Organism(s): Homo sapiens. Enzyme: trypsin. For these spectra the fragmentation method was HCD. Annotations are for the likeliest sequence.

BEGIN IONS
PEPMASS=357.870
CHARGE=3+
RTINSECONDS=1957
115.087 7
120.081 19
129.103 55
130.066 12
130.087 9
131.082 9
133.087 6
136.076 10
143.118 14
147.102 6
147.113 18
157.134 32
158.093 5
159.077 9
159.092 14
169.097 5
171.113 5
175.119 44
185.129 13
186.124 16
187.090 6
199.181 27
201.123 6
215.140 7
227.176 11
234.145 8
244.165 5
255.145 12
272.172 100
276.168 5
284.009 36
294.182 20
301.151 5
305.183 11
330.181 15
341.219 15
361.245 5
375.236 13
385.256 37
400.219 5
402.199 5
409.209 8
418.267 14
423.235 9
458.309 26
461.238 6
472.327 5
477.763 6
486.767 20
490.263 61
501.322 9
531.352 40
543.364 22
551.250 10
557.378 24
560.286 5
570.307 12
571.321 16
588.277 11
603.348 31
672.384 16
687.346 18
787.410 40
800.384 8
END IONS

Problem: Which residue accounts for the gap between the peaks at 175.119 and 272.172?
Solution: The spacing of 97.053 matches proline (P), whose residue mass is 97.053.

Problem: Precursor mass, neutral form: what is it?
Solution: The expression (m/z − 1.00728) × 3 evaluates to 1070.588 Da.

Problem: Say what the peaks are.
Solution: 175.119: y1; 272.172: y2; 385.256: y3; 672.384: y5; 787.410: y6; 486.767: y8++; 400.219: b4; 687.346: b6; 158.093: y1-NH3; 255.145: y2-NH3; 477.763: y8-H2O++; 129.103: a2; 301.151: int(GKD); 402.199: int(GKDT); 159.092: imm. W

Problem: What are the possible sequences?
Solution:
* VGKDTWLPR: 99%

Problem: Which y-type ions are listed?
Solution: y1, y2, y3, y5, y6 and y8.